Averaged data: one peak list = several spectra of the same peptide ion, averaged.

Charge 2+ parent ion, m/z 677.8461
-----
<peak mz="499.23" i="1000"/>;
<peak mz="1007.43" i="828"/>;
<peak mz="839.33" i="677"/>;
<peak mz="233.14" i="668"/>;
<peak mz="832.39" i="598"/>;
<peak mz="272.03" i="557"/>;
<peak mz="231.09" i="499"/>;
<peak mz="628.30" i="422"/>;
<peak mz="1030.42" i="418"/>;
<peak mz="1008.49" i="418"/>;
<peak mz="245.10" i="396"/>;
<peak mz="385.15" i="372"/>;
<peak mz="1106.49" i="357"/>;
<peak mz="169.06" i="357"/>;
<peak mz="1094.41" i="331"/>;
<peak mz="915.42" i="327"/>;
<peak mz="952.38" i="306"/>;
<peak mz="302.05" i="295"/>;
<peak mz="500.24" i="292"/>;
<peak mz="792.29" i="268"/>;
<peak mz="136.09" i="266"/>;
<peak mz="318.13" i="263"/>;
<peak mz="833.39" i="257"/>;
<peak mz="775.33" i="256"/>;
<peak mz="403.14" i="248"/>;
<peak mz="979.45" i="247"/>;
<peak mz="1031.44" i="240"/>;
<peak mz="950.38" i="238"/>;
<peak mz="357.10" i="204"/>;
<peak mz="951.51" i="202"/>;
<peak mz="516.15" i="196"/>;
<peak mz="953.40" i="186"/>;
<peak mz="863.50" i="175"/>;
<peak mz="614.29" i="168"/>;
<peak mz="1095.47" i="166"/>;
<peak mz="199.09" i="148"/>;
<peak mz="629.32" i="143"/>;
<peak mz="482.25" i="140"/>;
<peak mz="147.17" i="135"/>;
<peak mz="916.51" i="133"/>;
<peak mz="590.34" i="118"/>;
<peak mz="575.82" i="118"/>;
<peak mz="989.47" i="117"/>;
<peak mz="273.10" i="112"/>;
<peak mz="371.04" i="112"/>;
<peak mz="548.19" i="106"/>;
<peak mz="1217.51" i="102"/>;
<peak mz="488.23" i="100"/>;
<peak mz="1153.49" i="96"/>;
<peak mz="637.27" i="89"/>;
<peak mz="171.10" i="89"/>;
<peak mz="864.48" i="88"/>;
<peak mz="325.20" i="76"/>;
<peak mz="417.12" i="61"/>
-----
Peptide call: FTVGSADSAALSTK [99%]
Modifications: none
Calculated mass: 1353.6776 Da
Share of listed intensity explained: 25%
Cleavages seen: 7 of 13
Fragment assignments:
-----
<peak mz="499.23" i="1000"/> unassigned;
<peak mz="1007.43" i="828"/> y11;
<peak mz="839.33" i="677"/> unassigned;
<peak mz="233.14" i="668"/> unassigned;
<peak mz="832.39" i="598"/> unassigned;
<peak mz="272.03" i="557"/> unassigned;
<peak mz="231.09" i="499"/> b2-H2O;
<peak mz="628.30" i="422"/> unassigned;
<peak mz="1030.42" i="418"/> unassigned;
<peak mz="1008.49" i="418"/> y11 isotope;
<peak mz="245.10" i="396"/> unassigned;
<peak mz="385.15" i="372"/> unassigned;
<peak mz="1106.49" i="357"/> y12;
<peak mz="169.06" i="357"/> unassigned;
<peak mz="1094.41" i="331"/> unassigned;
<peak mz="915.42" i="327"/> unassigned;
<peak mz="952.38" i="306"/> unassigned;
<peak mz="302.05" i="295"/> unassigned;
<peak mz="500.24" i="292"/> unassigned;
<peak mz="792.29" i="268"/> y8;
<peak mz="136.09" i="266"/> unassigned;
<peak mz="318.13" i="263"/> y3-NH3;
<peak mz="833.39" i="257"/> unassigned;
<peak mz="775.33" i="256"/> y8-NH3;
<peak mz="403.14" i="248"/> unassigned;
<peak mz="979.45" i="247"/> unassigned;
<peak mz="1031.44" i="240"/> unassigned;
<peak mz="950.38" i="238"/> y10;
<peak mz="357.10" i="204"/> unassigned;
<peak mz="951.51" i="202"/> unassigned;
<peak mz="516.15" i="196"/> unassigned;
<peak mz="953.40" i="186"/> unassigned;
<peak mz="863.50" i="175"/> y9;
<peak mz="614.29" i="168"/> unassigned;
<peak mz="1095.47" i="166"/> unassigned;
<peak mz="199.09" i="148"/> unassigned;
<peak mz="629.32" i="143"/> unassigned;
<peak mz="482.25" i="140"/> unassigned;
<peak mz="147.17" i="135"/> y1;
<peak mz="916.51" i="133"/> unassigned;
<peak mz="590.34" i="118"/> y6;
<peak mz="575.82" i="118"/> unassigned;
<peak mz="989.47" i="117"/> y11-H2O;
<peak mz="273.10" i="112"/> unassigned;
<peak mz="371.04" i="112"/> unassigned;
<peak mz="548.19" i="106"/> unassigned;
<peak mz="1217.51" i="102"/> unassigned;
<peak mz="488.23" i="100"/> unassigned;
<peak mz="1153.49" i="96"/> unassigned;
<peak mz="637.27" i="89"/> unassigned;
<peak mz="171.10" i="89"/> unassigned;
<peak mz="864.48" i="88"/> y9 isotope;
<peak mz="325.20" i="76"/> unassigned;
<peak mz="417.12" i="61"/> unassigned
-----

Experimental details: Species of origin: Zea mays. Precursor fragmentation: HCD. Fragments were measured at unit resolution, so match them within 0.5 m/z.